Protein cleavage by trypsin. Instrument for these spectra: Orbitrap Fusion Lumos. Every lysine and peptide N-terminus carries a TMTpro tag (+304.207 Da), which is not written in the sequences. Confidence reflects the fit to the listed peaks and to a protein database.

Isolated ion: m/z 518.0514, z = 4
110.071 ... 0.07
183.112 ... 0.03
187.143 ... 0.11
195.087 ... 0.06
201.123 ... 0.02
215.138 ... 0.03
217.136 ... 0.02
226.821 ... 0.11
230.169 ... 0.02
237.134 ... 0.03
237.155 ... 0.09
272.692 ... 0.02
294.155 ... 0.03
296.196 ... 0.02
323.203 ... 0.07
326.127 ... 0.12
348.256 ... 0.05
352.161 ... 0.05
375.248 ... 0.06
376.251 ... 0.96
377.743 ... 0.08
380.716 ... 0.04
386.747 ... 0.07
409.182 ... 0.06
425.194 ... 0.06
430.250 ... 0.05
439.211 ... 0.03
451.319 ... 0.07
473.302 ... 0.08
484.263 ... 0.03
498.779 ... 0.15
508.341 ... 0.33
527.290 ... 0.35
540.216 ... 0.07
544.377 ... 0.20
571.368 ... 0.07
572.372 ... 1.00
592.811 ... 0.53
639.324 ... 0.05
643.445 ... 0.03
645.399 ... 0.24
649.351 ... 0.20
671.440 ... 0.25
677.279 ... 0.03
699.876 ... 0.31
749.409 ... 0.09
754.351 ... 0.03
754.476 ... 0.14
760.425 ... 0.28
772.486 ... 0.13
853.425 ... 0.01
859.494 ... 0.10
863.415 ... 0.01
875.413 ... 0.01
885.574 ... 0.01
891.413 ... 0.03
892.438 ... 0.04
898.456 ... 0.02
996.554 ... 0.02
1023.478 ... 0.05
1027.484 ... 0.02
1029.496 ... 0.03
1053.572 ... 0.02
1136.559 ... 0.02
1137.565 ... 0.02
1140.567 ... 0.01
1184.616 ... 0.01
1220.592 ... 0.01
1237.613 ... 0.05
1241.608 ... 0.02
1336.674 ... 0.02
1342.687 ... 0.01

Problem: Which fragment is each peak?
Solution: y1 +K = 451.32, y2 +G = 508.34, y3 +H = 645.40, y3²⁺ = 323.20, y4 +D = 760.43, y4²⁺ = 380.72, y5 +V = 859.49, y5²⁺ = 430.25, y6 +H = 996.55, y6²⁺ = 498.78, y7 +G = 1053.57, y7²⁺ = 527.29, y8 +M = 1184.62, y8²⁺ = 592.81, y9²⁺ +I = 649.35, y10²⁺ +T = 699.88, y11²⁺ +V = 749.41, b1 +A = 376.25, b2 +P = 473.30, b3 +V = 572.37, b4 +V = 671.44, b5 +T = 772.49, b6 +I = 885.57, b5-H2O = 754.48, a1 = 348.26, a3 = 544.38, a4 = 643.45, internal VT-H2O = 183.11, internal TI-CO = 187.14, internal GH = 195.09, internal VT = 201.12, internal TI = 215.14, internal HV = 237.13, internal GHV = 294.16, internal PVV = 296.20, internal MGH = 326.13, internal HVD = 352.16, internal GHVD = 409.18, internal MGHV = 425.19, internal IMGH = 439.21, imm(H) = 110.07

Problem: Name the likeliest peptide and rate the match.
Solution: APVVTIMGHVDHGK
Posterior probability: 0.99

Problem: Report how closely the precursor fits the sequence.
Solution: Calc. m/z 518.0510, error +0.8 ppm.

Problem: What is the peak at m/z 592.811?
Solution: The signal at m/z 592.811 corresponds to y8²⁺, namely the last 8 residues (MGHVDHGK), charge 2+.